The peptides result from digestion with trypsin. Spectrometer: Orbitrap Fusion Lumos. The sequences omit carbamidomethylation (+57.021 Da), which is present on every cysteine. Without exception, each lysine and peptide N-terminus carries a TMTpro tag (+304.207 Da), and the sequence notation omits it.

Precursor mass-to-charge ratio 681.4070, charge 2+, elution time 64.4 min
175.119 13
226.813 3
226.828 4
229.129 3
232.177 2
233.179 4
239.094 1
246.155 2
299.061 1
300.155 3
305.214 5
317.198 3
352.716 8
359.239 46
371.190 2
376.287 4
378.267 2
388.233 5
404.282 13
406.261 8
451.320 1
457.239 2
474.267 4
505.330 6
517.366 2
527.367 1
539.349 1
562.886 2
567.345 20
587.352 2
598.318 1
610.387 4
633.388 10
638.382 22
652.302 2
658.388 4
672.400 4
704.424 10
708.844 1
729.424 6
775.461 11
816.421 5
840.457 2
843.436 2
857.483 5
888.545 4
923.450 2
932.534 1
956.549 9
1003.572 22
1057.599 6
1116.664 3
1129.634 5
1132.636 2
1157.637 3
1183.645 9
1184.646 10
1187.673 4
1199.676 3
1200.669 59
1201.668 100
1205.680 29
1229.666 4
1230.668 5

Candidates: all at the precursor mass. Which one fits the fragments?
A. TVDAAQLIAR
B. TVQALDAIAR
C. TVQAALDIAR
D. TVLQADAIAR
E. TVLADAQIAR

Answer: C (TVQAALDIAR). Count of matched b and y ions: 10 for A, 15 for B, 17 for C, 11 for D and 10 for E.

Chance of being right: 99%
Explained peaks: 175.119 -> y1+; 229.129 -> y2-NH3+; 246.155 -> y2+; 300.155 -> internal ALD; 305.214 -> tag ion; 359.239 -> y3+; 371.190 -> internal AALD; 378.267 -> a1+; 406.261 -> b1+; 457.239 -> y4-NH3+; 474.267 -> y4+; 505.330 -> b2+; 587.352 -> y5+; 633.388 -> b3+; 658.388 -> y6+; 672.400 -> precursor-H2O++; 704.424 -> b4+; 729.424 -> y7+; 775.461 -> b5+; 840.457 -> y8-NH3+; 857.483 -> y8+; 888.545 -> b6+; 956.549 -> y9+; 1003.572 -> b7+; 1116.664 -> b8+